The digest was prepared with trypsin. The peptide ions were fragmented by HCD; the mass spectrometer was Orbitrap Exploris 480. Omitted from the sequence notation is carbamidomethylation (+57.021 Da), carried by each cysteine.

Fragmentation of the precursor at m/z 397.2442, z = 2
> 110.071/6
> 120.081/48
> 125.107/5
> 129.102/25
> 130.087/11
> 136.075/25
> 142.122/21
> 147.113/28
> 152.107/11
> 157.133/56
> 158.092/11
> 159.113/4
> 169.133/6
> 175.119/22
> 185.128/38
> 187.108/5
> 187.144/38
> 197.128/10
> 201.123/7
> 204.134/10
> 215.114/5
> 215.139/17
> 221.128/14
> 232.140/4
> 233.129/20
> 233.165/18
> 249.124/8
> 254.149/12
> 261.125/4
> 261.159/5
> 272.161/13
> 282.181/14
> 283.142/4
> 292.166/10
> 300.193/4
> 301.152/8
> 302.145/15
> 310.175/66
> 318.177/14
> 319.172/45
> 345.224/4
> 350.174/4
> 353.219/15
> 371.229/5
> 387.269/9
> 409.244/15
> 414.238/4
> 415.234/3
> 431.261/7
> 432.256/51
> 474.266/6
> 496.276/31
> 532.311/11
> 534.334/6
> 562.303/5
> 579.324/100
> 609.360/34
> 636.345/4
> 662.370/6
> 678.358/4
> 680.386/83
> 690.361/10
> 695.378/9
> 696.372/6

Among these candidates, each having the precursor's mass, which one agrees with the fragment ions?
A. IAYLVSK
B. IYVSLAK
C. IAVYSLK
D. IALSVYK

Candidate D. The b and y ions that match come to 4 for A, 2 for B, 4 for C and 6 for D.

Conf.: 0.99
Fragment annotation:
y1-H2O 129.102
y1-NH3 130.087
Imm-Y 136.075
y1 147.113
a2 157.133
b2 185.128
int(ALS-H2O) 254.149
int(ALS) 272.161
int(LSV-H2O) 282.181
y2-H2O 292.166
int(LSV) 300.193
y2 310.175
int(ALSV) 371.229
y3 409.244
y4 496.276
y5 609.360